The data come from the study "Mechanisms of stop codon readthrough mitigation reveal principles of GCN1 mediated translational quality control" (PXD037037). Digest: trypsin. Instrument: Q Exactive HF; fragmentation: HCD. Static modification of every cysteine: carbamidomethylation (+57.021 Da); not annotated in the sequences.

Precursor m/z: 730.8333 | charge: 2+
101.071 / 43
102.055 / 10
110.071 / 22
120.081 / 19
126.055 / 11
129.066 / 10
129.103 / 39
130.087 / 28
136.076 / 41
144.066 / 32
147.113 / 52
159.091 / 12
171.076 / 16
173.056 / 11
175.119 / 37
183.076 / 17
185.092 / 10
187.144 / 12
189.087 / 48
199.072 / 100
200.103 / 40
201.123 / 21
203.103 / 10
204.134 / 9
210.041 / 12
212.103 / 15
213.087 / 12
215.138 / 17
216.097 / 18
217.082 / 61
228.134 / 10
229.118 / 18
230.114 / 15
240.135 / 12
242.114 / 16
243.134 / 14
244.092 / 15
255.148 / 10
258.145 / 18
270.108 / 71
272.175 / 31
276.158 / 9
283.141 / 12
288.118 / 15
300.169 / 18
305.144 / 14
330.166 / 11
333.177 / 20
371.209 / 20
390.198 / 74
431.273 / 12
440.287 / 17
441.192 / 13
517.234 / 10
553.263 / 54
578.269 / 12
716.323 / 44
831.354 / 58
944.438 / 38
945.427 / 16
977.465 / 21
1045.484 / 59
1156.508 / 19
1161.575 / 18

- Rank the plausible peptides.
  1. DTAQTLDYYGGEK, 0.99

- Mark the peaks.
  147.113 is y1, 276.158 is y2, 333.177 is y3, 390.198 is y4, 553.263 is y5, 716.323 is y6, 831.354 is y7, 944.438 is y8, 1045.484 is y9, 217.082 is b2, 288.118 is b3, 129.103 is y1-H2O, 130.087 is y1-NH3, 258.145 is y2-H2O, 1156.508 is y10-NH3, 578.269 is y10-H2O++, 199.072 is b2-H2O, 270.108 is b3-H2O, 189.087 is a2, 187.144 is TL-CO internal, 200.103 is AQ internal, 201.123 is LD-CO internal, 212.103 is QT-H2O internal, 215.138 is TL internal, 229.118 is LD internal, 230.114 is QT internal, 244.092 is GGE internal, 330.166 is TLD internal, 101.071 is immonium Q, 102.055 is immonium E, 136.076 is immonium Y

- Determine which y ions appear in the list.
  y1, y2, y3, y4, y5, y6, y7, y8 and y9.